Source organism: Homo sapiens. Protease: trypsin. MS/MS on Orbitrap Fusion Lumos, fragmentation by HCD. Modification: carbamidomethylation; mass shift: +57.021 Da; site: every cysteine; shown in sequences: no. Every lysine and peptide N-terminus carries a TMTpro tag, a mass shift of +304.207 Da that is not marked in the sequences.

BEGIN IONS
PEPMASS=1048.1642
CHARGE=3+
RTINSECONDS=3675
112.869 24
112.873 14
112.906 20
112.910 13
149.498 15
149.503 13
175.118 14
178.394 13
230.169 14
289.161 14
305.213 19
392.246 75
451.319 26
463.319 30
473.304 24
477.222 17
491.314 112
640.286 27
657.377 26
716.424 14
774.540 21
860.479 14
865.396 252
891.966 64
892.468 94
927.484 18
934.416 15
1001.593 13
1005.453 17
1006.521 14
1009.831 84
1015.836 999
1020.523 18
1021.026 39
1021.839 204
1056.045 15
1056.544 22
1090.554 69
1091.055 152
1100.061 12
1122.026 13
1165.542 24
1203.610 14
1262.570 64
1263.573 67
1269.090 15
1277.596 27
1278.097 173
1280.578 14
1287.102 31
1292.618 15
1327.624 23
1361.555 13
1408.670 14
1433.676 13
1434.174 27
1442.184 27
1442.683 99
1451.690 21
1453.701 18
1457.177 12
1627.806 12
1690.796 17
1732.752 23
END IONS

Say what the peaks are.
175.118 = y(1), 289.161 = y(3), 305.213 = tag ion, 392.246 = b(1), 463.319 = a(2), 473.304 = b(2)-18, 477.222 = y(5), 491.314 = b(2), 640.286 = y(6), 657.377 = b(10)(2+), 716.424 = b(4), 860.479 = b(6), 865.396 = y(9), 891.966 = b(14)(2+), 892.468 = b(14)(2+)+i, 927.484 = b(15)(2+), 934.416 = y(10)-98, 1005.453 = y(11)-98, 1020.523 = b(16)(2+), 1021.026 = b(16)(2+)+i, 1056.045 = b(17)(2+), 1056.544 = b(17)(2+)+i, 1090.554 = b(18)-98(2+), 1091.055 = b(18)-98(2+)+i, 1262.570 = y(13)-98, 1263.573 = y(13)-98+i, 1277.596 = y(25)-98(2+)

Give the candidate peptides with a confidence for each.
#1 SVPQSGPTVRPQEDAWAS(+79.97)PGAYGMGGR [firm, 99%]

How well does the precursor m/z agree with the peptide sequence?
Calc. m/z 1048.1627, error +1.4 ppm.

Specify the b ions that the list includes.
b1, b2, b4, b6, b10, b14, b15, b16 and b17.

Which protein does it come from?
BAG family molecular chaperone regulator 4 (BAG4, O95429), residues 228 to 254.